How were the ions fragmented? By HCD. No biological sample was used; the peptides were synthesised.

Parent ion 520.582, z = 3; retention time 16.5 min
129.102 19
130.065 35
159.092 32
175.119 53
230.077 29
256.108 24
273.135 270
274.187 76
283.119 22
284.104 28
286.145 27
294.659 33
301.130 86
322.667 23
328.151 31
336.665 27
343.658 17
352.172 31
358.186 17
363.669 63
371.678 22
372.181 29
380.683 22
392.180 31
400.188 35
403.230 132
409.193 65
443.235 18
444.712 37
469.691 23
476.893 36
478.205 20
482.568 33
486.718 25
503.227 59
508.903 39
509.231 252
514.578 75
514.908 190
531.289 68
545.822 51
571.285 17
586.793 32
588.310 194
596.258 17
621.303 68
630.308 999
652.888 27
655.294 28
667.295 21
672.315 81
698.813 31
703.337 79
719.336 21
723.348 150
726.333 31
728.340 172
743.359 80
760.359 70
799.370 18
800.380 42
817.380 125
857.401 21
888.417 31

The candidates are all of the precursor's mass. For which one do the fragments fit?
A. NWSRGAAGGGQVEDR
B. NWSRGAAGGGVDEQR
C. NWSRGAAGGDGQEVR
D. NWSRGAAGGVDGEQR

The answer is C. Ion matches (b and y): 20 for A, 19 for B, 25 for C and 19 for D.

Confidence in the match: secure, 99%
Fragment annotation: y1 = 175.119 | y2 = 274.187 | y3 = 403.230 | y4 = 531.289 | y5 = 588.310 | y5²⁺ = 294.659 | y6 = 703.337 | y6²⁺ = 352.172 | y7 = 760.359 | y7²⁺ = 380.683 | y8 = 817.380 | y8²⁺ = 409.193 | y9 = 888.417 | y9²⁺ = 444.712 | y12²⁺ = 586.793 | y13²⁺ = 630.308 | y14²⁺ = 723.348 | y14³⁺ = 482.568 | b2 = 301.130 | b6 = 672.315 | b6²⁺ = 336.665 | b7 = 743.359 | b7²⁺ = 372.181 | b8 = 800.380 | b9 = 857.401 | b10²⁺ = 486.718 | y5-NH3 = 571.285 | y5-NH3²⁺ = 286.145 | y6-NH3²⁺ = 343.658 | y7-H2O²⁺ = 371.678 | y8-H2O = 799.370 | y8-H2O²⁺ = 400.188 | y13-H2O²⁺ = 621.303 | b2-H2O = 283.119 | b2-NH3 = 284.104 | b6-NH3 = 655.294 | b6-NH3²⁺ = 328.151 | b7-NH3 = 726.333 | b7-NH3²⁺ = 363.669 | b8-NH3²⁺ = 392.180 | b10-NH3²⁺ = 478.205 | a2 = 273.135 | precursor-H2O³⁺ = 514.578 | precursor-NH3³⁺ = 514.908 | internal GGD = 230.077 | Imm-W = 159.092